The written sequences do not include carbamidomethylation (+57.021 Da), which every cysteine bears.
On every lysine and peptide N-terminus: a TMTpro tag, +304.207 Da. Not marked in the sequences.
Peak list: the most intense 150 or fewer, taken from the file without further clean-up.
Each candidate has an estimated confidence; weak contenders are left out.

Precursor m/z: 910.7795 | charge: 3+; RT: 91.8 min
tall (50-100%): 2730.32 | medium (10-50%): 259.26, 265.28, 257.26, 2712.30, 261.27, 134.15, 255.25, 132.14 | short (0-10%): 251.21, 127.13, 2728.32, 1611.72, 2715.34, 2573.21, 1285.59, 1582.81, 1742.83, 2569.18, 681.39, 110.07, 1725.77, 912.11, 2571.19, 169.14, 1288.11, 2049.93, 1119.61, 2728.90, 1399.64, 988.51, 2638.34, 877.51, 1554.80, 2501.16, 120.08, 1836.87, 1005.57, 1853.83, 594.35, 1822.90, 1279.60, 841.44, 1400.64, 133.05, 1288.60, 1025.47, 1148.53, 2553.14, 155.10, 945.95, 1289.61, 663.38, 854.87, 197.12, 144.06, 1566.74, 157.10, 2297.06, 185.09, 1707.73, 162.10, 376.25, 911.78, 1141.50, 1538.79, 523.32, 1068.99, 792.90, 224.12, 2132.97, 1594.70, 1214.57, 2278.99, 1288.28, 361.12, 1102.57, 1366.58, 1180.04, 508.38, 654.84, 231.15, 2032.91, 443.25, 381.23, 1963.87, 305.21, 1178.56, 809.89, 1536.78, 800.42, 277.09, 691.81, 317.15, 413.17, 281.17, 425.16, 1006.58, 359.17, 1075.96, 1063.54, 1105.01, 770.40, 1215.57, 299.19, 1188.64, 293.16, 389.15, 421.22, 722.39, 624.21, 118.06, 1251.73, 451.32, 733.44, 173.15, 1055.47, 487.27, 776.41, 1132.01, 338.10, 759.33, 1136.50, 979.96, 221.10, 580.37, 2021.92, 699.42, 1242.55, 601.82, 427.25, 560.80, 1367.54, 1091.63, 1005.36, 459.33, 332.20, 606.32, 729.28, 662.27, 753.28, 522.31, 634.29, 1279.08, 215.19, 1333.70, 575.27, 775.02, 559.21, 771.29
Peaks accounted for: 451.32 y1, 580.37 y2, 841.44 y4, 421.22 y4++, 988.51 y5, 1148.53 y6, 1285.59 y7, 1399.64 y8, 1611.72 y10, 1725.77 y11, 1853.83 y12, 1068.99 y15++, 376.25 b1, 523.32 b2, 594.35 b3, 681.39 b4, 877.51 b6, 1005.57 b7, 1119.61 b8, 1582.81 b12, 1742.83 b13, 2049.93 b15, 1025.47 b15++, 634.29 y7-H2O++, 691.81 y8-NH3++, 1594.70 y10-NH3, 1707.73 y11-H2O, 854.87 y11-NH3++, 663.38 b4-H2O, 1102.57 b8-NH3, 2032.91 b15-NH3, 2132.97 b16-H2O, 1132.01 b17-NH3++, 1554.80 a12, 2730.32 p, 110.07 imm(H), 120.08 imm(F), 305.21 intact tag, 127.13 reporter, 132.14 reporter, 134.15 reporter, 1400.64 y8 isotope
Candidates, best first:
  AFASPVQNPDNHCFCTEK 90%
Chemical formula: C106[13C]14H182N28[15N]4O36S2
Calculated mass: 2729.3187 Da
Mass error: -0.7 ppm
Explained intensity: 55%
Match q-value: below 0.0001
Precursor neutral mass: 2729.317 Da

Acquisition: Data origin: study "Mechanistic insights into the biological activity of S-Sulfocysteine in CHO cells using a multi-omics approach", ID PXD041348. Sample source (organism): Cricetulus griseus. The study examines how S-sulfocysteine, a cysteine derivative used in feeds, is taken up and metabolized by antibody-producing CHO-K1 GS cells during a fed-batch process. Cells fed cysteine or S-sulfocysteine were sampled over culture days for metabolomics and TMT-based proteomics. These runs are high-pH fractions of one TMT-multiplexed day-10 proteome sample. Recorded for this sample: run type: fraction series; strain: CHO-K1 GS; material: cells; extract: tryptic peptides, high pH reversed-phase fraction; fraction: fraction 3. Digest: trypsin. The spectra were recorded on timsTOF Pro.